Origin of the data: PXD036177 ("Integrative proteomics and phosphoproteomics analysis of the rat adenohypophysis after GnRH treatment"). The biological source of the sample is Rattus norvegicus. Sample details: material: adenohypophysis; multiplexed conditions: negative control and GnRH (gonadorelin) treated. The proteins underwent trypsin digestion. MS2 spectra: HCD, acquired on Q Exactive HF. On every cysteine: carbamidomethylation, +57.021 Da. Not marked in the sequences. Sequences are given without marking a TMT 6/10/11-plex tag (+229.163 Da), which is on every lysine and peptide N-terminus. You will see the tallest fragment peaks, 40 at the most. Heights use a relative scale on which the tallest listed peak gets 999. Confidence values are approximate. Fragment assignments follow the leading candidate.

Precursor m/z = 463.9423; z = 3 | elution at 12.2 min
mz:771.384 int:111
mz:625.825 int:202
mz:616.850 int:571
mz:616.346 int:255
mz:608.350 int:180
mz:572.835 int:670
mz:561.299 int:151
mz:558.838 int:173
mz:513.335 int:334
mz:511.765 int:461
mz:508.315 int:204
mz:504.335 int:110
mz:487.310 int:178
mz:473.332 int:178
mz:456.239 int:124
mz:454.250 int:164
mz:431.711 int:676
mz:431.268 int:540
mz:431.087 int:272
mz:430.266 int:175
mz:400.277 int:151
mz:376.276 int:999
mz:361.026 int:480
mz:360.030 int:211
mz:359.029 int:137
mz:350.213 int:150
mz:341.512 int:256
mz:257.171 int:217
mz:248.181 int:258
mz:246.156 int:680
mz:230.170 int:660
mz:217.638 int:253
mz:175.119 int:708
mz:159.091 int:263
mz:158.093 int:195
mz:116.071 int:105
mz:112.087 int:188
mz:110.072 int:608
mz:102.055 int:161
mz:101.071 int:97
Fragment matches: 175.12 [y1], 246.16 [y2], 400.28 [b2], 508.32 [b5²⁺], 572.84 [b6²⁺], 608.35 [b7²⁺], 158.09 [y1-NH3], 102.06 [immonium E], 112.09 [immonium R-NH3], 230.17 [tag ion]
Peptide call: AVKEEEAR
Confidence: secure, 98%
PTMs: only the fixed ones
Precursor error: +1.5 ppm
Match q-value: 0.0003
From protein: Ras-related protein Rab-27A (Rab27a, P23640)
Taxon: Rattus norvegicus
Order not shown by the fragments: A1-V2, K3-E5